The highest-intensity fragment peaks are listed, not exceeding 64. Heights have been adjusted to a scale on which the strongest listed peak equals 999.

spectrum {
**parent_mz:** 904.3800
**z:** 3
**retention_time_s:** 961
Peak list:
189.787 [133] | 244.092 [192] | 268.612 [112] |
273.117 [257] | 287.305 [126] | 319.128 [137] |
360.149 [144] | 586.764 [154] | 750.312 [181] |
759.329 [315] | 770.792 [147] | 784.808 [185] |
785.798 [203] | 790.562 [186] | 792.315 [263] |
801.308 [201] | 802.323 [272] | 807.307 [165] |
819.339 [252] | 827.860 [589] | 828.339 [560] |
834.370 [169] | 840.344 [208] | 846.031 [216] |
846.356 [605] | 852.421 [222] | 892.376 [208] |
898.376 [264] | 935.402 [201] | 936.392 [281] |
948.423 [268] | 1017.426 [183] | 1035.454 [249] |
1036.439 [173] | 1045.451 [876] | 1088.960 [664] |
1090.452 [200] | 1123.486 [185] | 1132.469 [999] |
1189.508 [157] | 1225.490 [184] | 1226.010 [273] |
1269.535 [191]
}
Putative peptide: SSSGQSSGYSQHGSGSGHSSGYGQHGSR via the M+1 peak
Assignment confidence: fairly high, 90%
Modifications: none
From protein: Hornerin (HRNR, Q86YZ3)
Position in protein: 236-263
Protein's organism: Homo sapiens
Marked peaks: 244.092 = b3-H2O, 273.117 = int(SGQ), 319.128 = b4, 360.149 = int(SSGQ), 586.764 = y11++, 750.312 = y16-H2O++, 759.329 = y16++, 819.339 = y17-NH3++, 827.860 = y17++, 898.376 = p-NH3+++, 935.402 = y19++, 948.423 = y9, 1035.454 = y10, 1036.439 = y21-H2O++, 1045.451 = y21++, 1088.960 = y22++, 1123.486 = y23-H2O++, 1132.469 = y23++

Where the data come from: The specimen is from Homo sapiens. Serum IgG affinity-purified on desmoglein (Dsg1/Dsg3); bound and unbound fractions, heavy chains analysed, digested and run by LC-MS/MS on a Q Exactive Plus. The proteins underwent trypsin digestion. Spectra were acquired by HCD fragmentation.